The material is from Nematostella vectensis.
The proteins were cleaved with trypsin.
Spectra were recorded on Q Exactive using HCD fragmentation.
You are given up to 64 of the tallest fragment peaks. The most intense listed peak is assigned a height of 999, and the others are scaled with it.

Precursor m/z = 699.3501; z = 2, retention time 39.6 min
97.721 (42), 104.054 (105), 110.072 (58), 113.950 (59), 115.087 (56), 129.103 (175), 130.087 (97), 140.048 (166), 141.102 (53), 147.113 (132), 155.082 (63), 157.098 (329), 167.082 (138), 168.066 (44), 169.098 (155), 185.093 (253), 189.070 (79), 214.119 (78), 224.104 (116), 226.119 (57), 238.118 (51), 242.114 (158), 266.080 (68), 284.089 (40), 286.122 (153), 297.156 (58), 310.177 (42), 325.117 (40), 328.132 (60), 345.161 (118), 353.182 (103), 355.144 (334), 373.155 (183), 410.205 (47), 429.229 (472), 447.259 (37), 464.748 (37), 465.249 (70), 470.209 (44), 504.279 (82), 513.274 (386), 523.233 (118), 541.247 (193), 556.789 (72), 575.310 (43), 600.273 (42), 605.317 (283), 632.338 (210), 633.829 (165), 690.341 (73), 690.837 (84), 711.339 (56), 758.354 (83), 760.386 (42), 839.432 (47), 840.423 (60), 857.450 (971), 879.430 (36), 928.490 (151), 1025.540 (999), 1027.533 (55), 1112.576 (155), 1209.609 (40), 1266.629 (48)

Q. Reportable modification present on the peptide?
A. No modifications to list.

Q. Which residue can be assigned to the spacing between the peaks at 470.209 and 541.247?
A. Difference 71.038, in line with alanine (A) (residue mass 71.037).

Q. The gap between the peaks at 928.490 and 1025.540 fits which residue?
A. The gap is 97.050, which matches proline (P), residue mass 97.053.

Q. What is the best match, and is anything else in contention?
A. MGPSPAPQGAGSNVK [high, 99%]

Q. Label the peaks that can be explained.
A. 1025.54 y11 | 857.45 y9 | 429.23 y9++ | 513.27 y11++ | 355.14 b4-H2O | 157.10 int(PS-CO) | 605.32 y13++ | 185.09 int(PS) | 632.34 y7 | 541.25 b6 | 373.16 b4 | 129.10 y1-H2O | 633.83 y14++ | 242.11 int(GPS) | 169.10 int(PA) | 1112.58 y12 | 286.12 b3 | 928.49 y10 | 167.08 int(PS-H2O) | 147.11 y1 | 345.16 a4 | 523.23 b6-H2O | 224.10 int(GPS-H2O) | 104.05 immonium M | 353.18 int(PSPA) | 130.09 y1-NH3 | 690.84 prec-NH3++ | 504.28 y5 | 189.07 b2 | 214.12 int(NV) | 690.34 prec-H2O++ | 556.79 y12++ | 155.08 int(GP) | 840.42 y9-NH3 | 297.16 int(APQ) | 226.12 int(PQ) | 141.10 int(PA-CO) | 839.43 y9-H2O | 470.21 b5 | 575.31 y6 | 447.26 y4 | 464.75 y10++

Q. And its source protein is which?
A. Ras-related protein Rab-1A (NEMVEDRAFT_v1g167582, A7S806), residues 176 to 190.

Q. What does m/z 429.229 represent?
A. m/z 429.229 is identified as y9++, representing the last 9 residues (PQGAGSNVK), charge 2+.

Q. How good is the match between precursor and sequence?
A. The computed m/z is 699.3457; the error is therefore +6.3 ppm.

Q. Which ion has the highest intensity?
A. Identity of m/z 1025.540: y11 - the last 11 residues (PAPQGAGSNVK), charge 1+.